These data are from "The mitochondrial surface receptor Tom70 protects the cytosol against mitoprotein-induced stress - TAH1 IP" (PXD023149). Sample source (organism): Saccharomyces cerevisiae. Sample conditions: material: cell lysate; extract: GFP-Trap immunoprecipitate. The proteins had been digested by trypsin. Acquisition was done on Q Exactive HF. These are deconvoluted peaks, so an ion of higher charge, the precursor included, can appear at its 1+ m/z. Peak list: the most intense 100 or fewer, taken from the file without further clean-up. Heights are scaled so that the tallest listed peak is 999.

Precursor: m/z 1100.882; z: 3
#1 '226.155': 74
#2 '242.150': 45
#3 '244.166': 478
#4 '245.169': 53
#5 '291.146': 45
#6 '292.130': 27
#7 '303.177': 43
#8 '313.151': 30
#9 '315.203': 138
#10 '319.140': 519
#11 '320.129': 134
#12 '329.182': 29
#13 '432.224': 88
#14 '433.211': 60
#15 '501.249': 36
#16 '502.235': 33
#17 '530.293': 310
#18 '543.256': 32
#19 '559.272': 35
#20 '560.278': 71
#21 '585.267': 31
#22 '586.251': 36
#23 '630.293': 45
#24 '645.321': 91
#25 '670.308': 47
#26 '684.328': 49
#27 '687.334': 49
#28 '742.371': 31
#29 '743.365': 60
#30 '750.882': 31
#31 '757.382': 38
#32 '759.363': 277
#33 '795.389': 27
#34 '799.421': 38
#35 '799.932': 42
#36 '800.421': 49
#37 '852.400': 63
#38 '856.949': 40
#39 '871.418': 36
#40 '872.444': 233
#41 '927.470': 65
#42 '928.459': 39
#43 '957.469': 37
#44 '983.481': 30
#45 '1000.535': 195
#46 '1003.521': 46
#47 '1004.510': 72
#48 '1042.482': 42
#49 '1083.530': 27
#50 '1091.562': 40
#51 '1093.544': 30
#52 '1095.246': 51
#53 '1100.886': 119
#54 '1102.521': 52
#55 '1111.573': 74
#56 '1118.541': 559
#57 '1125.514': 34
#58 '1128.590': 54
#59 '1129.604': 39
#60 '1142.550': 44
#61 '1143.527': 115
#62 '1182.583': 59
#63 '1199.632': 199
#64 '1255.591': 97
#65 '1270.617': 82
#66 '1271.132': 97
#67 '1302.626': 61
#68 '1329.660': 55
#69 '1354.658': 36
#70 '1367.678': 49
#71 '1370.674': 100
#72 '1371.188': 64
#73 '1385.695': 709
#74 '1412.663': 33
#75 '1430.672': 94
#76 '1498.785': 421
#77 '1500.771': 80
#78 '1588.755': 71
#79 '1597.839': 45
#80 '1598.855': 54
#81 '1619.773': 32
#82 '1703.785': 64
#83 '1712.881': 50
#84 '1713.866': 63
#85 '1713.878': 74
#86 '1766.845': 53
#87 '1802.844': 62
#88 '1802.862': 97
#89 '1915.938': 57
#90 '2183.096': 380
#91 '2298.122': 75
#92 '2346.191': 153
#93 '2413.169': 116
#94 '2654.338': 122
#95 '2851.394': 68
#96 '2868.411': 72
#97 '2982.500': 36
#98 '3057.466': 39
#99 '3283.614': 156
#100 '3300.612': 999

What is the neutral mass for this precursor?
3299.624 Da, found by subtracting 1.00728 from the m/z and multiplying the difference by 3.

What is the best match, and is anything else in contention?
  NGFIQSLKDDPSQSAN[Deamidated]VLGEAQKLNDSQAPK	99%

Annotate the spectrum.
226.16 y2-H2O, 242.15 int(IQ), 244.17 y2, 245.17 y2 isotope, 291.15 a3, 313.15 int(PSQ), 315.20 y3, 319.14 b3, 329.18 int(IQS), 432.22 b4, 530.29 y5, 543.26 b5-NH3, 560.28 b5, 586.25 int(PSQSAN[Deamidated]), 630.29 b6-NH3, 645.32 y6, 743.37 b7-NH3, 759.36 y7, 799.42 y15++, 852.40 b16++, 856.95 y16++, 872.44 y8, 927.47 y18-NH3++, 1000.54 y9, 1003.52 b9, 1042.48 b20-H2O++, 1083.53 y21-NH3++, 1100.89 p+++, 1111.57 y10-NH3, 1118.54 b10, 1128.59 y10, 1142.55 b22-NH3++, 1199.63 y11, 1302.63 b12, 1367.68 y13-H2O, 1385.70 y13, 1412.66 b13-H2O, 1430.67 b13, 1498.79 y14, 1588.76 b15, 1597.84 y15, 1598.86 y15 isotope, 1703.79 b16, 1712.88 y16, 1713.88 y16 isotope, 1802.86 b17, 1915.94 b18, 2183.10 y21, 2298.12 y22, 2413.17 y23, 2654.34 y25, 2851.39 y27-H2O, 2982.50 y28, 3057.47 b29, 3300.61 p

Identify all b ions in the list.
b3, b4, b5, b9, b10, b12, b13, b15, b16, b17, b18 and b29.

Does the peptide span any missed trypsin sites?
It contains 2, located after K8 and K23.

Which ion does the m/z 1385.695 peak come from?
What appears at m/z 1385.695 is y13, namely the last 13 residues (GEAQKLNDSQAPK), charge 1+.

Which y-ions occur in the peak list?
y2, y3, y5, y6, y7, y8, y9, y10, y11, y13, y14, y15, y16, y21, y22, y23, y25 and y28.